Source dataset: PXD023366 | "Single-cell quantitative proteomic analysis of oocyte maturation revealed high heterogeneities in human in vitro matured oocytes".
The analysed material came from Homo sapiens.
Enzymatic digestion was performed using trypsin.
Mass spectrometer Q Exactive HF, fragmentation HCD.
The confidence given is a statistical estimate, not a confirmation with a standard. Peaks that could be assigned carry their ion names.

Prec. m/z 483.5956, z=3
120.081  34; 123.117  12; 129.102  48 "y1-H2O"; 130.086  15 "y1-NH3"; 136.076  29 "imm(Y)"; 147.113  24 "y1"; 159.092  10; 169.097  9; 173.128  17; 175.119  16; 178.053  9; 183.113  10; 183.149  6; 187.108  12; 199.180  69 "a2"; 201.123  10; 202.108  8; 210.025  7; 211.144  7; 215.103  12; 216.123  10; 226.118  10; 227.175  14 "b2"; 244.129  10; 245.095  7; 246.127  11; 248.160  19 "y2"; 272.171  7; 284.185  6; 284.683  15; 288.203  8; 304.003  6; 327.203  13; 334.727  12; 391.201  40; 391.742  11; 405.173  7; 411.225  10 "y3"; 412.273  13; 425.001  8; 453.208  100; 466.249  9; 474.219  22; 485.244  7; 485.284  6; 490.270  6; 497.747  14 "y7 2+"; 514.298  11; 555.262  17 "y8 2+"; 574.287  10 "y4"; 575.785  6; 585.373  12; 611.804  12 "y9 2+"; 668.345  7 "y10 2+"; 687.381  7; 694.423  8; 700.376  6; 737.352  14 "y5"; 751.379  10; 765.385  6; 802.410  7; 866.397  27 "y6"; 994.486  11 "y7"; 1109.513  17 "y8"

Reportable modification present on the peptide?
No modification to report.

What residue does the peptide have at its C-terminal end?
Lysine (K).

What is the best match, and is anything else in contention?
IIIDKEYYYTK, probability 99%

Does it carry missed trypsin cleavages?
Yes: after K5 (1 in all).

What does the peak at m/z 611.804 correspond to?
The m/z 611.804 peak is y9 2+, meaning the last 9 residues (IDKEYYYTK), charge 2+.

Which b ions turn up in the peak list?
b2.

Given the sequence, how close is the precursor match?
We calculate m/z 483.5939, so the error is +3.5 ppm.